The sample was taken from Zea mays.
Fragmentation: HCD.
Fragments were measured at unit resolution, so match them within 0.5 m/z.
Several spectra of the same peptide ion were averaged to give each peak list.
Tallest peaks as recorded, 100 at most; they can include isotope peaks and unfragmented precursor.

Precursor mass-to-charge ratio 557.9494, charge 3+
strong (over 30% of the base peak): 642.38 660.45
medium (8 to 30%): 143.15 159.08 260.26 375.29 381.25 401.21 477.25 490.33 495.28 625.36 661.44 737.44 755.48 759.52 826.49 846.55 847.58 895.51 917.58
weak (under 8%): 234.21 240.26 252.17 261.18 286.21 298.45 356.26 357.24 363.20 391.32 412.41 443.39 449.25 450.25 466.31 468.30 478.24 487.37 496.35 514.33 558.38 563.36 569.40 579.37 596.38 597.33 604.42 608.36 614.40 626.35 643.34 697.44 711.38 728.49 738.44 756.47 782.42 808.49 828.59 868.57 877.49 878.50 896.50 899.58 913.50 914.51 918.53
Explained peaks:
260.26  y2+
363.20  b3-H2O+
375.29  y3+
381.25  b3+
477.25  b4-H2O+ or y13+++
490.33  y4+
495.28  b4+
496.35  b4+ M+1
625.36  b5-NH3+
626.35  b5-NH3+ M+1
642.38  b5+
643.34  b5+ M+1
660.45  y6+
661.44  y6+ M+1
737.44  b6-H2O+
755.48  b6+
756.47  b6+ M+1
759.52  y7+
808.49  b7-H2O+
826.49  b7+
846.55  y8+
847.58  y8+ M+1
895.51  b8-H2O+
899.58  y9-H2O+
913.50  b8+
914.51  b8+ M+1
917.58  y9+
918.53  y9+ M+1
Best candidate: ENHNFLASVGLDDLK - 99%
Modifications: none | Formula: C73H114N20O25 | Backbone bonds with an ion: 10 of 14